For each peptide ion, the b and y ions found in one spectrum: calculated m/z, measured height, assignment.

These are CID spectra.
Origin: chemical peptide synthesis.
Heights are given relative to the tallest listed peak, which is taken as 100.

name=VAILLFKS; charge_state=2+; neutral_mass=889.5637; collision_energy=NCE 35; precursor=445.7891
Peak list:
    [171.113,13] (b2)
    [234.145,3] (y2)
    [284.197,10] (b3)
    [360.736,10] (y6++)
    [381.213,14] (y3)
    [393.268,100] (b7++)
    [397.281,19] (b4)
    [494.297,18] (y4)
    [510.365,17] (b5)
    [607.381,16] (y5)
    [657.433,33] (b6)
    [720.465,24] (y6)
    [785.528,24] (b7)
    [791.503,4] (y7)
END

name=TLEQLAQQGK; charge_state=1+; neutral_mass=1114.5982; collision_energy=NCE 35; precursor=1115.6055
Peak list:
    [344.182,4] (b3)
    [460.251,64] (y4)
    [472.240,16] (b4)
    [531.289,67] (y5)
    [585.324,44] (b5)
    [644.373,76] (y6)
    [656.361,46] (b6)
    [772.431,49] (y7)
    [784.420,62] (b7)
    [901.474,67] (y8)
    [912.479,100] (b8)
    [969.500,67] (b9)
END

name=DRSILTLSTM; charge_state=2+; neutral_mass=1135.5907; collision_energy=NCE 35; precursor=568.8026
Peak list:
    [251.106,22] (y2)
    [272.135,2] (b2)
    [338.138,32] (y3)
    [359.167,1] (b3)
    [400.237,6] (b7++)
    [443.753,4] (b8++)
    [451.222,17] (y4)
    [472.251,16] (b4)
    [494.277,16] (b9++)
    [511.289,3] (y9++)
    [552.270,39] (y5)
    [585.336,41] (b5)
    [665.354,11] (y6)
    [686.383,35] (b6)
    [778.438,3] (y7)
    [799.467,100] (b7)
    [865.470,2] (y8)
    [886.499,45] (b8)
    [987.547,35] (b9)
END

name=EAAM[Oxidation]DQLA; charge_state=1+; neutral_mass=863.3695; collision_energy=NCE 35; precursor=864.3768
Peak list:
    [419.159,3] (b4)
    [446.225,3] (y4)
    [534.186,6] (b5)
    [593.260,8] (y5)
    [662.245,19] (b6)
    [664.297,12] (y6)
    [775.329,100] (b7)
END

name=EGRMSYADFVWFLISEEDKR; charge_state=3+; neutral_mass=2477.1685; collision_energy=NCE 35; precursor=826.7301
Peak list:
    [303.214,44] (y2)
    [343.172,3] (b3)
    [382.183,3] (y6++)
    [398.176,1] (b7++)
    [418.241,7] (y3)
    [438.725,13] (y7++)
    [455.690,3] (b8++)
    [474.213,4] (b4)
    [495.267,8] (y8++)
    [529.224,11] (b9++)
    [547.283,11] (y4)
    [561.245,4] (b5)
    [568.801,12] (y9++)
    [578.758,7] (b10++)
    [661.841,15] (y10++)
    [671.798,17] (b11++)
    [676.326,26] (y5)
    [711.375,9] (y11++)
    [724.308,9] (b6)
    [745.332,23] (b12++)
    [763.358,100] (y6)
    [784.909,50] (y12++)
    [795.345,14] (b7)
    [801.874,13] (b13++)
    [842.422,2] (y13++)
    [858.416,12] (b14++)
    [876.442,76] (y7)
    [877.941,16] (y14++)
    [901.932,9] (b15++)
    [910.372,24] (b8)
    [959.473,3] (y15++)
    [966.453,6] (b16++)
    [989.526,48] (y8)
    [1002.989,4] (y16++)
    [1030.975,3] (b17++)
    [1057.441,22] (b9)
    [1068.509,12] (y17++)
    [1088.488,16] (b18++)
    [1136.595,39] (y9)
    [1146.560,1] (y18++)
    [1152.536,5] (b19++)
    [1156.509,61] (b10)
    [1175.070,4] (y19++)
    [1322.674,19] (y10)
    [1342.589,19] (b11)
    [1489.657,8] (b12)
    [1602.741,4] (b13)
    [1715.825,3] (b14)
END

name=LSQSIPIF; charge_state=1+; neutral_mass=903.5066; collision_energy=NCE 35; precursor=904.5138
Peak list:
    [279.170,7] (y2)
    [329.182,6] (b3)
    [376.223,39] (y3)
    [416.214,3] (b4)
    [489.307,2] (y4)
    [529.298,100] (b5)
    [576.339,2] (y5)
    [626.351,8] (b6)
    [704.398,2] (y6)
    [739.435,53] (b7)
    [791.430,2] (y7)
END